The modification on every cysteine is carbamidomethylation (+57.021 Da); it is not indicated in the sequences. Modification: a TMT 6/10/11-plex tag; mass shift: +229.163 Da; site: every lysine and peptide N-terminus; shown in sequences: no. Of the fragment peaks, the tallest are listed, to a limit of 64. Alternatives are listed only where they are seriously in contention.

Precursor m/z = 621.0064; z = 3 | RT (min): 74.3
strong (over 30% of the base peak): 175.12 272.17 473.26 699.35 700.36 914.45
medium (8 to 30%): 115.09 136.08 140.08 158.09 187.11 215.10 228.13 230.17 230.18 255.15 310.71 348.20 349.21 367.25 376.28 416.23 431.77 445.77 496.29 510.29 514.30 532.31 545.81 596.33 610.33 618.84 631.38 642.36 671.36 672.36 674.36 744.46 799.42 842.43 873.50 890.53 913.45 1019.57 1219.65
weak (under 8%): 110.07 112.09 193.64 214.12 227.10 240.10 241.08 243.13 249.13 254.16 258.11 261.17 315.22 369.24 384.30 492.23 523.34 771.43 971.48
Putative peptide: RYVLEEAEQLEPR
Probability: 0.99
Modified residues: only the fixed ones
Error: +1.6 ppm
Explained intensity: 49%
Backbone bonds with an ion: 8 of 12
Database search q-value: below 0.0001
Protein's organism: Homo sapiens
Assignments: imm(R-NH3) = 112.09, imm(Y) = 136.08, y1-NH3 = 158.09, y1 = 175.12, b1++ = 193.64, internal-EP = 227.10, tag ion = 230.17, internal-EQ-H2O = 240.10, internal-LE = 243.13, y2-H2O = 254.16, y2-NH3 = 255.15, internal-EQ = 258.11, y2 = 272.17, b5++ = 445.77, y4-H2O = 496.29, b6++ = 510.29, y4 = 514.30, b2-NH3 = 532.31, b7++ = 545.81, b8++ = 610.33, b3-NH3 = 631.38, y5 = 642.36, b9++ = 674.36, b4-NH3 = 744.46, y7 = 842.43, b5-NH3 = 873.50, b5 = 890.53, y8 = 971.48, b6 = 1019.57, b8 = 1219.65

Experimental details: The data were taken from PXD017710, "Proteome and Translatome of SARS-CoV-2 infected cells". Sample: Homo sapiens. Cleavage enzyme: trypsin. MS/MS on Q Exactive HF, fragmentation by HCD.